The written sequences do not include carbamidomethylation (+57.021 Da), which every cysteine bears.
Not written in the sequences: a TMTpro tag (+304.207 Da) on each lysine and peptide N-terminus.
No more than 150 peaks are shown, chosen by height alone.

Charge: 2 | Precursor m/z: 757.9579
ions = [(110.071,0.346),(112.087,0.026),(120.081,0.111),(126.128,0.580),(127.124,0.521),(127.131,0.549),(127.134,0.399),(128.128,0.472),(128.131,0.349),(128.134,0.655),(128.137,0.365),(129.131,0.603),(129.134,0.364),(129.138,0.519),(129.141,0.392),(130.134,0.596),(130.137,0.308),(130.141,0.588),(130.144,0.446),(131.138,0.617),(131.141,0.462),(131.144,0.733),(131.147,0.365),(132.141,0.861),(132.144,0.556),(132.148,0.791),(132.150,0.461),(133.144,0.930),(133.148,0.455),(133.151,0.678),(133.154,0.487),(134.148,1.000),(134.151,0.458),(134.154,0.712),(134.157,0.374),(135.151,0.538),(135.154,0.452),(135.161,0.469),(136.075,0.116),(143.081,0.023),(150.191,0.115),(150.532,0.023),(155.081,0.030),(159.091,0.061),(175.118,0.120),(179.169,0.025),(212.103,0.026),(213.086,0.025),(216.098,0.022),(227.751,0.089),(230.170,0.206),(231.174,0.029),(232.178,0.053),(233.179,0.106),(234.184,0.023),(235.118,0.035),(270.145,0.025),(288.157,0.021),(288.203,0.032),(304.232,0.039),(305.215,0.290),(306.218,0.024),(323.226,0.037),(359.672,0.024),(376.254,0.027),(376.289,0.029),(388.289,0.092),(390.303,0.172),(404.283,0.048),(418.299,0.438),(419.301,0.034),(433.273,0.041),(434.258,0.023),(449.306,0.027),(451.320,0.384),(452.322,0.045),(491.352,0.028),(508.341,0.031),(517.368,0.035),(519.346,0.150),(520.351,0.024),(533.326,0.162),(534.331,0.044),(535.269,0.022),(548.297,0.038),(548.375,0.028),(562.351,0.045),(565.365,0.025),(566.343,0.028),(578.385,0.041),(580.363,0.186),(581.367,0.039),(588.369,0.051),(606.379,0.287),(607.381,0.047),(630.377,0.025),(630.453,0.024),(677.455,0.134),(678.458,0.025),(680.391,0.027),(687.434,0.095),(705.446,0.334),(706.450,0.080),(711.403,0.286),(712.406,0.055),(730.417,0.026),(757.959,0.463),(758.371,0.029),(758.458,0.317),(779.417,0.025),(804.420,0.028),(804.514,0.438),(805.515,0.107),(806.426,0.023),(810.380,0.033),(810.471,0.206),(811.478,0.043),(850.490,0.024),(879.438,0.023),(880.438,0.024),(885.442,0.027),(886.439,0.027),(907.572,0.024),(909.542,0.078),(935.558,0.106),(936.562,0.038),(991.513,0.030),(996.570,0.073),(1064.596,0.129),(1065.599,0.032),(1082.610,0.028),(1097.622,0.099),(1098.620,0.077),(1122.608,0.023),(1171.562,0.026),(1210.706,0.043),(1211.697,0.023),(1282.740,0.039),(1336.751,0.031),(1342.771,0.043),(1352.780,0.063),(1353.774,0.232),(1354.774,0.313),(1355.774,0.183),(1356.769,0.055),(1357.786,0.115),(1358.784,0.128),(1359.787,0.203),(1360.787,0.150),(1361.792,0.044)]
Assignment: LTSVVMEK (confidence 99%)
Modifications: only the fixed ones
Molecular formula: C55[13C]14H121N11[15N]4O19S
Explained intensity: 84%
Protein match: Cell division cycle protein 16 homolog (CDC16, Q13042)
Protein positions: 253-260
Species: Homo sapiens
Observed mass: 1513.901 Da
Order not fixed by the main ion series: none
Fragment annotation: 134.148: reporter ion; 133.144: reporter ion; 132.141: reporter ion; 132.148: reporter ion; 131.144: reporter ion; 134.154: reporter ion; 133.151: reporter ion; 128.134: reporter ion; 131.138: reporter ion; 129.131: reporter ion; 130.134: reporter ion; 130.141: reporter ion; 126.128: reporter ion; 132.144: reporter ion; 127.131: reporter ion; 135.151: reporter ion; 127.124: reporter ion; 129.138: reporter ion; 133.154: reporter ion; 128.128: reporter ion; 135.161: reporter ion; 757.959: precursor++; 131.141: reporter ion; 132.150: reporter ion; 134.151: reporter ion; 133.148: reporter ion; 135.154: reporter ion; 130.144: reporter ion; 418.299: b1+; 804.514: b5+; 127.134: reporter ion; 129.141: reporter ion; 451.320: y1+; 134.157: reporter ion; 128.137: reporter ion; 131.147: reporter ion; 129.134: reporter ion; 128.131: reporter ion; 705.446: b4+; 758.458: precursor++ isotope; 130.137: reporter ion; 305.215: whole tag; 606.379: b3+; 711.403: y3+; 810.471: y4+; 580.363: y2+; 390.303: a1+; 519.346: b2+; 677.455: a4+; 1064.596: b7+; 805.515: b5+ isotope; 935.558: b6+; 1097.622: y7+; 687.434: b4-H2O+; 706.450: b4+ isotope; 909.542: y5+; 1098.620: y7+ isotope; 996.570: y6+; 712.406: y3+ isotope; 588.369: b3-H2O+; 607.381: b3+ isotope; 562.351: y2-H2O+; 452.322: y1+ isotope; 811.478: y4+ isotope; 578.385: a3+; 581.367: y2+ isotope; 936.562: b6+ isotope; 419.301: b1+ isotope; 1065.599: b7+ isotope; 491.352: a2+; 678.458: a4+ isotope; 270.145: int. TSV-H2O; 520.351: b2+ isotope; 306.218: whole tag isotope; 288.157: int. TSV

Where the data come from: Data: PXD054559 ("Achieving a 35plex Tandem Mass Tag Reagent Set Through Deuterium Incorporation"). Sample organism: Homo sapiens. Sample details: material: cells. Digestion was done with trypsin. These are HCD spectra.